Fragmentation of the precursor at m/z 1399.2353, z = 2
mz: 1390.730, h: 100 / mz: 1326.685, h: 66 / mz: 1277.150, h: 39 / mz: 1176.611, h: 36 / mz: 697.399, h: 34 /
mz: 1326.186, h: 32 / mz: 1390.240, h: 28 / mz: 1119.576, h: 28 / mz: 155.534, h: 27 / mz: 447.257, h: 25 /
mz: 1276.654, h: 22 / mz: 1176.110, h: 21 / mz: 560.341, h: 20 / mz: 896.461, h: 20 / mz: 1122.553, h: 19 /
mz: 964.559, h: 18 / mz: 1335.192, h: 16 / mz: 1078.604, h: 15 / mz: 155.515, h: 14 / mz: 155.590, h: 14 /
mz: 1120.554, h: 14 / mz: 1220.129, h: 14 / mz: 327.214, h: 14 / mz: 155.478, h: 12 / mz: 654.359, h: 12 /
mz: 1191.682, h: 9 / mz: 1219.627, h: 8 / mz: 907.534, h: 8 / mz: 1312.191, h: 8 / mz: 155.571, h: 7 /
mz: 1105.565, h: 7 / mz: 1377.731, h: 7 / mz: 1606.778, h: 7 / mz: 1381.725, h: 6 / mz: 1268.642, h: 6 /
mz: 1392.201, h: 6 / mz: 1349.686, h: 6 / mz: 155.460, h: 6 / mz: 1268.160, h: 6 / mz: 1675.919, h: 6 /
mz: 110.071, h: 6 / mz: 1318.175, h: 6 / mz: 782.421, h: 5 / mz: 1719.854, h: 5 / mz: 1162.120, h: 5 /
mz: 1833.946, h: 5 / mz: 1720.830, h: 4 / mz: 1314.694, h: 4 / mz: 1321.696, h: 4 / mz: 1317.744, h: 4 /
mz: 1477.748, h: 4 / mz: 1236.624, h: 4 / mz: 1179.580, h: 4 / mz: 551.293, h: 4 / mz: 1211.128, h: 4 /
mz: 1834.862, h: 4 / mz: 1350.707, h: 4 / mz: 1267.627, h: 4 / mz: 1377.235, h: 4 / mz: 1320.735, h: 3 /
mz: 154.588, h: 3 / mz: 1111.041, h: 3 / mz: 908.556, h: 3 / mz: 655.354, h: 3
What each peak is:
mz,ion
447.257,y4
560.341,y5 +I
697.399,y6 +H
907.534,y8 +PI
964.559,y9 +G
1078.604,y10 +N
1191.682,y11 +I
1320.735,y12 +E
1675.919,y16
327.214,b3 +AVR
654.359,b6 +PTE
782.421,b7 +Q
896.461,b8 +N
1122.553,b10 +PE
1179.580,b11 +G
1349.686,b13 +GI
1477.748,b14 +Q
1606.778,b15 +E
1719.854,b16 +I
1119.576,b21^2
1176.110,b22^2 +I
1219.627,b23^2 +S
1276.654,b24^2 +N
1326.186,b25^2 +V
1111.041,b21-NH3^2
1211.128,b23-NH3^2
1267.627,b24-H2O^2
1321.696,a13
1390.240,precursor-H2O^2
1390.730,precursor-NH3^2
110.071,imm. H
1176.611,b22^2+i
1220.129,b23^2+i
1277.150,b24^2+i
1326.685,b25^2+i
Ranked matches:
1. AVRPTEQNPEGGIQEINGPIHISNVK (0.99)
Modified residues: none
Theoretical neutral mass: 2796.4519 Da
Error: +1.5 ppm
Bonds covered: 18 of 25
Protein's organism: Akkermansia muciniphila
Measured neutral mass: 2796.456 Da
Order taken from the database: A1-R3, P4-E6, P9-E10, G12-I13, P19-I20

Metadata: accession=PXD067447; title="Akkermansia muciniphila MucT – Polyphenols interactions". Biological source: Akkermansia muciniphila ATCC BAA-835. Sample conditions: strain: MucT (ATCC BAA-835); material: cells; medium: basal medium; treatment: vehicle control; time: 21 h. Proteins were digested with trypsin. The instrument in this experiment was Orbitrap Exploris 480; ions were fragmented by HCD.